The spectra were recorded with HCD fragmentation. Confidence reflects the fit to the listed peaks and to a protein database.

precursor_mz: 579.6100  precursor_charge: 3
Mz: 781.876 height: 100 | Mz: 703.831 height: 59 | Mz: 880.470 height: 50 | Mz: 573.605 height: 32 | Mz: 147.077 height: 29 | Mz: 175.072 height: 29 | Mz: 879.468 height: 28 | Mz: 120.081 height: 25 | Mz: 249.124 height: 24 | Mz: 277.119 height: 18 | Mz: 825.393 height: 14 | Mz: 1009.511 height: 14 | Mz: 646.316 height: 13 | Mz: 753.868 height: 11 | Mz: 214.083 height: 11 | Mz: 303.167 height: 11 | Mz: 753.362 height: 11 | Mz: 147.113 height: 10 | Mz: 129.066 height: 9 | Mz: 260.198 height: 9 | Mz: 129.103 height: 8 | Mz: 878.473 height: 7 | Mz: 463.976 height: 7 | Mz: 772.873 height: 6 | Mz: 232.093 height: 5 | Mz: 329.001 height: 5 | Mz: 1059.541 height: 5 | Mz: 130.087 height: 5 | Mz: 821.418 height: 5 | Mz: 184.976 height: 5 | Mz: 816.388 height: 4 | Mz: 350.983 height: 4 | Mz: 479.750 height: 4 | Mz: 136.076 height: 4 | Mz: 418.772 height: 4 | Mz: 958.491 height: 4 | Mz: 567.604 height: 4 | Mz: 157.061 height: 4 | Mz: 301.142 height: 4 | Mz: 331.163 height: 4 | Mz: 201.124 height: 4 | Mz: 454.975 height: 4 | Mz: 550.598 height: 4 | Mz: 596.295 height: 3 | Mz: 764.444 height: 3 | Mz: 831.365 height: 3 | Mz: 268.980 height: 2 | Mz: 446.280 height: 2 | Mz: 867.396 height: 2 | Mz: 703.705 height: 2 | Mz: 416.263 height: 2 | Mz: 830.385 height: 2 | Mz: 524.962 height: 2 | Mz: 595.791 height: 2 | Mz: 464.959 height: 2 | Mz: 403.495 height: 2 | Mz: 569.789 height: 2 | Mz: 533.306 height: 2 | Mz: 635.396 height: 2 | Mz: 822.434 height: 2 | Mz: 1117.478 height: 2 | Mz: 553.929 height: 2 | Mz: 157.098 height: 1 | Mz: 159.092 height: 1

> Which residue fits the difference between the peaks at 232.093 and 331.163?
Subtraction gives 99.070, which matches the residue mass of valine (V) (99.068).

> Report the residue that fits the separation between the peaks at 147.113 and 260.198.
The spacing of 113.085 matches leucine or isoleucine (L/I), whose residue mass is 113.084.

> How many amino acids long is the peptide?
A total of 15 residues.

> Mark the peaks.
y1 147.11, y2 260.20, y3 446.28, y7 958.49, y7++ 479.75, y8 1059.54, y9++ 595.79, y10++ 646.32, y11++ 703.83, y12++ 753.36, y13++ 781.88, y14++ 825.39, y14+++ 550.60, b2 175.07, b3 232.09, b4 331.16, y1-H2O 129.10, y1-NH3 130.09, y13-H2O++ 772.87, y14-H2O++ 816.39, b2-H2O 157.06, b3-H2O 214.08, a2 147.08, a4 303.17, precursor-H2O+++ 573.61, int GV 157.10, imm. F 120.08, imm. W 159.09, y12++ isotope 753.87

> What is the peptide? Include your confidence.
SSGVDTMTHNNFWLK
Conf.: near certain
Alternative assignments: none in contention